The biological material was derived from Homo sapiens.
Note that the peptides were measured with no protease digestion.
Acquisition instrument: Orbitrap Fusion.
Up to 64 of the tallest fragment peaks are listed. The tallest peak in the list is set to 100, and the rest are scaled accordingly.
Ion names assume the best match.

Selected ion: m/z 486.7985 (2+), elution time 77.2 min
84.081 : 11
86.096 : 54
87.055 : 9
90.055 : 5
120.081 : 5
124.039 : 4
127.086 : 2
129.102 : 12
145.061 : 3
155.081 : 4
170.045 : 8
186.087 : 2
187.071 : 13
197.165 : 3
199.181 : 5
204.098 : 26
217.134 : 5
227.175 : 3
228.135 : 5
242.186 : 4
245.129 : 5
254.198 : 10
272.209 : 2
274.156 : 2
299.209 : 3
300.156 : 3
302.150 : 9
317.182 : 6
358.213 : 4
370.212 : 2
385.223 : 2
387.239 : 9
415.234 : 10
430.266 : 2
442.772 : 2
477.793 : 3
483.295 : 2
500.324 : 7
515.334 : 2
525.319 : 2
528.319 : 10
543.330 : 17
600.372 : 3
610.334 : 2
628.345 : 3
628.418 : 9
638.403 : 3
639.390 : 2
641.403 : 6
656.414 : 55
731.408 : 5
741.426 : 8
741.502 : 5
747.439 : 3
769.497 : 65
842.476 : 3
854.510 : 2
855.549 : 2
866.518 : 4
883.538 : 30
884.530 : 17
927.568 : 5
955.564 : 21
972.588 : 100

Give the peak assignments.
90.055 (y_1+ +A); 204.098 (y_2+ +N); 317.182 (y_3+ +L); 430.266 (y_4+ +L); 731.408 (y_7+ +GPF); 242.186 (b_2+ +KL); 299.209 (b_3+ +G); 543.330 (b_5+ +PF); 656.414 (b_6+ +L); 769.497 (b_7+ +L); 883.538 (b_8+ +N); 186.087 (y_2-H2O+); 187.071 (y_2-NH3+); 300.156 (y_3-NH3+); 525.319 (b_5-H2O+); 638.403 (b_6-H2O+); 639.390 (b_6-NH3+); 866.518 (b_8-NH3+); 515.334 (a_5+); 628.418 (a_6+); 741.502 (a_7+); 855.549 (a_8+); 477.793 (precursor-H2O++); 972.588 (precursor+); 127.086 (int. GP-CO); 155.081 (int. GP); 199.181 (int. LL-CO); 217.134 (int. PF-CO); 227.175 (int. LL); 228.135 (int. LN); 245.129 (int. PF); 302.150 (int. GPF); 358.213 (int. PFL); 415.234 (int. LGPF); 84.081 (Imm-K-NH3); 86.096 (Imm-L/I); 87.055 (Imm-N); 120.081 (Imm-F)

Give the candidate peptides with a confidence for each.
KLGPFLLNA (very strong)

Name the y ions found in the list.
y1, y2, y3, y4 and y7.

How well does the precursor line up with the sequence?
Error in ppm: +2.1 (calculated m/z 486.7975).

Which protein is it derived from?
TRPM8 channel-associated factor 1 (TCAF1, Q9Y4C2), residues 281 to 289.

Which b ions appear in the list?
b2, b3, b5, b6, b7 and b8.